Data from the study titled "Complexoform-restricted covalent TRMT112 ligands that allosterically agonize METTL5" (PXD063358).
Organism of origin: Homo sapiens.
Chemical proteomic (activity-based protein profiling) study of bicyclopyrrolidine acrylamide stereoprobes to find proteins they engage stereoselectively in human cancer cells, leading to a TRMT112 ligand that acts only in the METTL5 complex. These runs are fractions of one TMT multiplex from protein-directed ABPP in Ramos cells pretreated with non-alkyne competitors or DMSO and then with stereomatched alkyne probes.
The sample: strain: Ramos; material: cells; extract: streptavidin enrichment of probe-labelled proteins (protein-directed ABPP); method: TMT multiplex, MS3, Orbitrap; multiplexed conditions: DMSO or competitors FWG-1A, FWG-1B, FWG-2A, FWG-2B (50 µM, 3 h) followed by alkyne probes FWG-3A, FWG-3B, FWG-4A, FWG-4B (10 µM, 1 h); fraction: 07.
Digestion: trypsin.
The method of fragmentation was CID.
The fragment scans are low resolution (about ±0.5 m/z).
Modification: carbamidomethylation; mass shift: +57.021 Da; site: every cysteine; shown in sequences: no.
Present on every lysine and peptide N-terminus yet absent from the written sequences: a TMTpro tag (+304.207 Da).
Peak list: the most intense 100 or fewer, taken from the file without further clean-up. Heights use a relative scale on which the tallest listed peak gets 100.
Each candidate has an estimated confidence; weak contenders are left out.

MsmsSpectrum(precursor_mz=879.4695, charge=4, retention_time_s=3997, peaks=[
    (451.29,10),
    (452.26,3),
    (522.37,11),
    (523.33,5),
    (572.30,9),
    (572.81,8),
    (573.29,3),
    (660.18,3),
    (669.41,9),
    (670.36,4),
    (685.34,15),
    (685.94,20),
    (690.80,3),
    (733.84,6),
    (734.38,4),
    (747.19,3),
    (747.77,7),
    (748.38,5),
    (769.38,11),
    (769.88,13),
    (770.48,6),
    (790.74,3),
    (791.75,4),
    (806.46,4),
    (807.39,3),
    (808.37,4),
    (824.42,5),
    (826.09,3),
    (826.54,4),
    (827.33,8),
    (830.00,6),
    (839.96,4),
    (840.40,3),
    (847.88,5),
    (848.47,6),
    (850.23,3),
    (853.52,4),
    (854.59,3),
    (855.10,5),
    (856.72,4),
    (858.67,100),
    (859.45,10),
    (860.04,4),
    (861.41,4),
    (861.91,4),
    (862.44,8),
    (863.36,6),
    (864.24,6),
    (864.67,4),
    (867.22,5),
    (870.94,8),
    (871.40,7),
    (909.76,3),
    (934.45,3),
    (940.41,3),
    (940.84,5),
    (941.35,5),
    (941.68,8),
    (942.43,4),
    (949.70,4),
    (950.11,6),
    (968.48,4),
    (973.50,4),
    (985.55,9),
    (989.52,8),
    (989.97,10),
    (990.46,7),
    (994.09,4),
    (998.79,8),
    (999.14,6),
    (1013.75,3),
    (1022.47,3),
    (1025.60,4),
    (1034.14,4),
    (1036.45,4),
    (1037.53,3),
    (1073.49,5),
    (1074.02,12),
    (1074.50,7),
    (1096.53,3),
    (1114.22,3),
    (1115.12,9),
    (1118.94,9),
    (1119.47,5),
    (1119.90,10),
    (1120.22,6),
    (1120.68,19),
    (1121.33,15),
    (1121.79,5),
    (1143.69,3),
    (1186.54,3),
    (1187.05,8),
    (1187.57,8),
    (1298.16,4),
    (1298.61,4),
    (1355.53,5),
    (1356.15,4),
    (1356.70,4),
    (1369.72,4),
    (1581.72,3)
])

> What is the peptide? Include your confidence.
  NYKEPEPAPNSVSITGSVDDHFAK - 99%

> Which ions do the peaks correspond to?
451.29 is y1 | 522.37 is y2 | 669.41 is y3 | 806.46 is y4 | 1036.45 is y6 | 989.97 is y16^2 | 1074.02 is y18^2 | 1143.69 is b4 | 572.30 is b4^2 | 1369.72 is b6 | 685.34 is b6^2 | 769.88 is b8^2 | 1118.94 is b15^2 | 998.79 is b22^3 | 452.26 is y1 M+1 | 523.33 is y2 M+1 | 670.36 is y3 M+1 | 1037.53 is y6 M+1

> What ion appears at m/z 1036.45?
The ion y6 gives the peak at m/z 1036.45; it corresponds to the last 6 residues (DDHFAK), charge 1+.

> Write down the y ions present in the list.
y1, y2, y3, y4, y6, y16 and y18.